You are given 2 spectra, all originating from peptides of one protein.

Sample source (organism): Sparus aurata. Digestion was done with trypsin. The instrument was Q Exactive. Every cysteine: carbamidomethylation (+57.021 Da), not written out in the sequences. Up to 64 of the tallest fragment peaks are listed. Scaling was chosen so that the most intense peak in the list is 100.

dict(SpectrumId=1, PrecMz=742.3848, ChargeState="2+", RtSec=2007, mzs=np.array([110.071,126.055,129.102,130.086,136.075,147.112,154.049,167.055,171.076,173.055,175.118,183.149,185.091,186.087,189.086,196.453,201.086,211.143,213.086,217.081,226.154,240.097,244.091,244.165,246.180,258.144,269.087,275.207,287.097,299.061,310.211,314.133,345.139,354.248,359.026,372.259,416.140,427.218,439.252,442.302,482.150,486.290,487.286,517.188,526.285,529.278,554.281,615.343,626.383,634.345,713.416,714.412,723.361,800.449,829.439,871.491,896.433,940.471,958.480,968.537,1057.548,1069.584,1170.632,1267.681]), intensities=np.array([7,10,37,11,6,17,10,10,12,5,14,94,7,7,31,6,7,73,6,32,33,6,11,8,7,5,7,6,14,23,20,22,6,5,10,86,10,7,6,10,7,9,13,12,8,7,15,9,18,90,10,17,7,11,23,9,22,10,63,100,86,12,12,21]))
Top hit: SEPIVEDVQDPKK - 99%
Fragment ions: y1-H2O+ at 129.102, y1-NH3+ at 130.086, y1+ at 147.112, int PI-CO at 183.149, int DP-CO at 185.091, a2+ at 189.086, int PI at 211.143, int DP at 213.086, b2+ at 217.081, int PK at 226.154, int QD at 244.091, y2+ at 275.207, int PIV at 310.211, b3+ at 314.133, y3-H2O+ at 354.248, y3+ at 372.259, b4+ at 427.218, int EPIV at 439.252, y4+ at 487.286, b5+ at 526.285, y9++ at 529.278, int PIVED at 554.281, y5+ at 615.343, y11++ at 634.345, y6+ at 714.412, y7+ at 829.439, y8-H2O+ at 940.471, y8+ at 958.480, y9+ at 1057.548, y10+ at 1170.632, y11+ at 1267.681
Probable co-eluting peptide: DGNETPASSPSPVVK (2+), giving b2+ at 173.055, y2+ at 246.180, b3+ at 287.097, b4+ at 416.140, y4+ at 442.302, b5+ at 517.188, y6+ at 626.383, y7+ at 713.416, y8+ at 800.449, y9+ at 871.491, y10+ at 968.537, y11+ at 1069.584

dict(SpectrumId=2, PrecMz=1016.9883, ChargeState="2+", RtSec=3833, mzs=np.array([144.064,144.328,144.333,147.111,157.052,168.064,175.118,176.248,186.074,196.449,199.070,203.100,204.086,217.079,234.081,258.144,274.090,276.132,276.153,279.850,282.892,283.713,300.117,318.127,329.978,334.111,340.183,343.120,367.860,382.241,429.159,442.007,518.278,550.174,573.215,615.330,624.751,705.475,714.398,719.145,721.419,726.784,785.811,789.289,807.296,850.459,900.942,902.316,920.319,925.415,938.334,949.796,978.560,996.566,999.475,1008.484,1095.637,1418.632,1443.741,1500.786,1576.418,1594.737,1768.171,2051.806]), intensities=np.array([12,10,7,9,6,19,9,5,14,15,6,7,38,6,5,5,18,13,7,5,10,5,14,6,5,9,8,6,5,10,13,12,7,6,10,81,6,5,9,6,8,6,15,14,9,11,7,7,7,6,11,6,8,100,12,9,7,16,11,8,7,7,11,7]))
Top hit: DTTESGSEMVPGKVPLEEK - 99%
Fragment ions: y1+ at 147.111, b2-H2O+ at 199.070, int TT at 203.100, b2+ at 217.079, y2-H2O+ at 258.144, y2+ at 276.153, b3-H2O+ at 300.117, b3+ at 318.127, int PLE at 340.183, int VPGK at 382.241, b4-H2O+ at 429.159, y4+ at 518.278, b6-H2O+ at 573.215, y5+ at 615.330, y6+ at 714.398, b8-H2O+ at 789.289, b8+ at 807.296, b9-H2O+ at 920.319, b9+ at 938.334, y9-H2O+ at 978.560, y9+ at 996.566, y10+ at 1095.637, b14+ at 1418.632

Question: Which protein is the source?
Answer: Regulator of chromosome condensation 1 (RCC1, A0A671W5U6).

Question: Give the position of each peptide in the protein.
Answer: SEPIVEDVQDPKK (12-24), DTTESGSEMVPGKVPLEEK (104-122).

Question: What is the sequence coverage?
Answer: The sequence coverage is 32 of 424 residues, equal to 8%.